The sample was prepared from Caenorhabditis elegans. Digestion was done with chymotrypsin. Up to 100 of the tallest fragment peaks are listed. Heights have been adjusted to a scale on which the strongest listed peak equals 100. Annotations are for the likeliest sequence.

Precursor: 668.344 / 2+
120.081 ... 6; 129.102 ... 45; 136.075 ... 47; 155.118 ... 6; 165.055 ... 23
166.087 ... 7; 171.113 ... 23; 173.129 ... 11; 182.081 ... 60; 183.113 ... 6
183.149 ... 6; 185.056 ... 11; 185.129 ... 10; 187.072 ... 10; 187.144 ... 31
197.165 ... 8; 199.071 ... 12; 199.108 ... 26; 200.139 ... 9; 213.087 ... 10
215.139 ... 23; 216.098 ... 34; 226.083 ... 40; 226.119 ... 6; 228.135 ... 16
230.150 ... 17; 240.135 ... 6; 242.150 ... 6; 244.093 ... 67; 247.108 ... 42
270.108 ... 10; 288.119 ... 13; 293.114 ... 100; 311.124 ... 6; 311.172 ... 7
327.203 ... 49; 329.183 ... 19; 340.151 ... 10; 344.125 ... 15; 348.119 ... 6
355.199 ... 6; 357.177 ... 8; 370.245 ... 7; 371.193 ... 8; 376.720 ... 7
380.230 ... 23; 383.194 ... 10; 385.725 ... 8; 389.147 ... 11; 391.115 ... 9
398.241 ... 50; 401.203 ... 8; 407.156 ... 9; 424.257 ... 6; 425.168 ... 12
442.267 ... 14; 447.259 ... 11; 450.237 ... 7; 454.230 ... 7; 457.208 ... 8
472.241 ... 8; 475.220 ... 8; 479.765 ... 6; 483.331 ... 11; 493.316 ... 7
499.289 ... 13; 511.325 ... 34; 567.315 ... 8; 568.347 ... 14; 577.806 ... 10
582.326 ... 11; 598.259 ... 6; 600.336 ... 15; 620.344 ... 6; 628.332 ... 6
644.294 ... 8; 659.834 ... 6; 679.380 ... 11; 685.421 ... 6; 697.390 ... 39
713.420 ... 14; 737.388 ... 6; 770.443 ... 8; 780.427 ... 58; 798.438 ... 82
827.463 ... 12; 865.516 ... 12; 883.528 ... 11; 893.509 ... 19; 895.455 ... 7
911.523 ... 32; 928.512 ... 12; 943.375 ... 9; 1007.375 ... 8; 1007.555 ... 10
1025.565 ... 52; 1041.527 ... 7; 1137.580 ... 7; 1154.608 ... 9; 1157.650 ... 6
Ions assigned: 182.081 = y1, 311.124 = y2, 425.168 = y3, 1137.580 = y10, 199.108 = b2, 327.203 = b3, 398.241 = b4, 511.325 = b5, 568.347 = b6, 697.390 = b7, 798.438 = b8, 911.523 = b9, 1025.565 = b10, 1154.608 = b11, 577.806 = b11²⁺, 293.114 = y2-H2O, 407.156 = y3-H2O, 380.230 = b4-H2O, 493.316 = b5-H2O, 679.380 = b7-H2O, 780.427 = b8-H2O, 893.509 = b9-H2O, 447.259 = b9-H2O²⁺, 1007.555 = b10-H2O, 171.113 = a2, 370.245 = a4, 483.331 = a5, 770.443 = a8, 883.528 = a9, 659.834 = p-NH3²⁺, 185.129 = AL internal, 187.072 = GE internal, 187.144 = TL-CO internal, 200.139 = KA internal, 215.139 = TL internal, 216.098 = NE-CO internal, 226.083 = NE-H2O internal, 228.135 = LN internal, 230.150 = TK internal, 242.150 = ALG internal, 244.093 = NE internal, 270.108 = GET-H2O internal, 288.119 = GET internal, 311.172 = TLN-H2O internal, 329.183 = TLN internal, 357.177 = LNE internal, 371.193 = ALGE internal, 401.203 = LGET internal, 136.075 = Y immonium
Possible peptides:
* PTKALGETLNEY - almost certain, 98%
Molecular formula: C59H94N14O21; Backbone bonds with an ion: 10 of 11; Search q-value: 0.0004; Source protein: Large ribosomal subunit protein eL20 (rpl-18A, O44480); Taxon: Caenorhabditis elegans; Stretches of unproven order: P1-T2